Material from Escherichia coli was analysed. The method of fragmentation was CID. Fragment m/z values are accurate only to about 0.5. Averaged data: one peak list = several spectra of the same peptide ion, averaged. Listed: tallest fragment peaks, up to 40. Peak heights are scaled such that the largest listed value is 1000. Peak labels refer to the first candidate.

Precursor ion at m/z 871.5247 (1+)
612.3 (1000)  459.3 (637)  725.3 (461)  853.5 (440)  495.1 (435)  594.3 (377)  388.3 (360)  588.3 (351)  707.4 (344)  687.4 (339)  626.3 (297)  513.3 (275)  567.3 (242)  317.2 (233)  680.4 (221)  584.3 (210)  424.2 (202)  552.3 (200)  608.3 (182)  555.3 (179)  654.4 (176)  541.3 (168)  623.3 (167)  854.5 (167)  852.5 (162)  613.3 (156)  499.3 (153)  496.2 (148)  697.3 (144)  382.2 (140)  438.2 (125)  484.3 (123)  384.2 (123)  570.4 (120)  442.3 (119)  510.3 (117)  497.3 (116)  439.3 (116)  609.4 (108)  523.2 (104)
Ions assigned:
  317.2 y3 +GLK
  388.3 y4 +A
  459.3 y5 +A
  588.3 y6 +E
  687.4 y7 +V
  484.3 b5
  555.3 b6 +A
  612.3 b7 +G
  725.3 b8 +L
  442.3 y5-NH3
  570.4 y6-H2O
  594.3 b7-H2O
  707.4 b8-H2O
  584.3 a7
  853.5 precursor-H2O
  613.3 b7+i
Assignment: AIVEAAGLK - 99%
Mods: none
Calculated monoisotopic mass: 870.5175 Da
Protein match: 2-iminobutanoate/2-iminopropanoate deaminase (ridA, P0AF93)
Position in protein: 59-67
Species: Escherichia coli
Order not shown by the fragments: A1-I2